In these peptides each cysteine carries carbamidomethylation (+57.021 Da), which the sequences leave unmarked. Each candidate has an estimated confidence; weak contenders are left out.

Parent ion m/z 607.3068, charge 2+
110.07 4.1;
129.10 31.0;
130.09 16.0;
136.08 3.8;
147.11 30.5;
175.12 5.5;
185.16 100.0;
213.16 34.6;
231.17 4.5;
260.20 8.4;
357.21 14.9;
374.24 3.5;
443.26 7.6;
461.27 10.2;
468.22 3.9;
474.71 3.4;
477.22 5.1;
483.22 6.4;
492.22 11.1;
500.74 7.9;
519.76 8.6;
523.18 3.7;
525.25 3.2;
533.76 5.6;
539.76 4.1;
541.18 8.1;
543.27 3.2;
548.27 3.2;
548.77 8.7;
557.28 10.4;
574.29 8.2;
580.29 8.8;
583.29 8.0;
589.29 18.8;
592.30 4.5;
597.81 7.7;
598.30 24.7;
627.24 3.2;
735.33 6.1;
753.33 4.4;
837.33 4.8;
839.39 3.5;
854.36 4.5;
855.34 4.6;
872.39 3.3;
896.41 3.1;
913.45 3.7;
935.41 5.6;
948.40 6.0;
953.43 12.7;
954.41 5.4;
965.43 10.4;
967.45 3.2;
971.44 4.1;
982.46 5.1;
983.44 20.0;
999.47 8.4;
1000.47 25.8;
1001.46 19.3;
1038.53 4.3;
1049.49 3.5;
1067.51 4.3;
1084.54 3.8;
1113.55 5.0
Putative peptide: VLSGEDKSNIK + an aluminium ion in place of three protons (+23.958 Da) (site open) [90%]
Fragment annotation:
y1	147.11
y2	260.20
y3	374.24
y4	461.27
y9	1001.46
b2	213.16
b4	357.21
b7	753.33
b9	954.41
b10	1067.51
y1-H2O	129.10
y1-NH3	130.09
y4-H2O	443.26
y7-H2O	839.39
y8-H2O	896.41
y9-H2O	983.44
y9-H2O²⁺	492.22
y10-H2O²⁺	548.77
b7-H2O	735.33
b10-H2O	1049.49
b10-H2O²⁺	525.25
a2	185.16
parent-H2O²⁺	598.30

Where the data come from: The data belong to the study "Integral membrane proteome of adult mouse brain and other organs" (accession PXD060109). Origin (species): Mus musculus. Conditions of this sample: genotype: wild type; material: lung; extract: integral membrane fraction (carbonate-extracted); time: adult. The sample was digested using trypsin.